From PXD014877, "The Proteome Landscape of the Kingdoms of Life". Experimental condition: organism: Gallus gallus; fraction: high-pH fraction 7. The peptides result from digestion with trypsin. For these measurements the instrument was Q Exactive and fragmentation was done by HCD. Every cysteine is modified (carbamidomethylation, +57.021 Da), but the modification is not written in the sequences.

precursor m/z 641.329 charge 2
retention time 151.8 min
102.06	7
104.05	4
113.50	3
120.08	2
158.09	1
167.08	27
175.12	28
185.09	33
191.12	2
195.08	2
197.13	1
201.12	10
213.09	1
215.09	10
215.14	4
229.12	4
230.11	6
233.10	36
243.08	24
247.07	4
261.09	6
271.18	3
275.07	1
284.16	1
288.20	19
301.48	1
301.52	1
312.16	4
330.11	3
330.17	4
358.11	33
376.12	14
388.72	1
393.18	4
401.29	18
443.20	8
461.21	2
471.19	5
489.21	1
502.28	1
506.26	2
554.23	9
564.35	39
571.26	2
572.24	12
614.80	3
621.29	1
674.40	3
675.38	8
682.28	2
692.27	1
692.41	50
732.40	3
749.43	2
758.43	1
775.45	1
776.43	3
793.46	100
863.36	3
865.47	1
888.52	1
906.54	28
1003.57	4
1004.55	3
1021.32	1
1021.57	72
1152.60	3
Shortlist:
1. EMDLTQYIIR, probability 0.99
Modified residues: none
Molecular formula: C56H92N14O18S
Monoisotopic mass: 1280.6435 Da
Bonds covered: 9 of 9
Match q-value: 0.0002
Protein's organism: Gallus gallus
Neutral mass: 1280.643 Da
Order taken from the database: none
Assignments: 102.06 (a1) | 104.05 (M immonium) | 158.09 (y1-NH3) | 175.12 (y1) | 197.13 (internal LT-H2O) | 201.12 (internal DL-CO) | 215.14 (internal LT) | 229.12 (internal DL) | 230.11 (internal TQ) | 233.10 (a2) | 243.08 (b2-H2O) | 247.07 (internal MD) | 261.09 (b2) | 271.18 (y2-NH3) | 288.20 (y2) | 312.16 (internal DLT-H2O) | 330.17 (internal DLT) | 358.11 (b3-H2O) | 376.12 (b3) | 393.18 (internal TQY) | 401.29 (y3) | 461.21 (a4) | 471.19 (b4-H2O) | 489.21 (b4) | 502.28 (y8-H2O++) | 506.26 (internal LTQY) | 564.35 (y4) | 572.24 (b5-H2O) | 675.38 (y5-NH3) | 692.41 (y5) | 775.45 (y6-H2O) | 776.43 (y6-NH3) | 793.46 (y6) | 863.36 (b7-H2O) | 888.52 (y7-H2O) | 906.54 (y7) | 1004.55 (y8-NH3) | 1021.57 (y8) | 1152.60 (y9)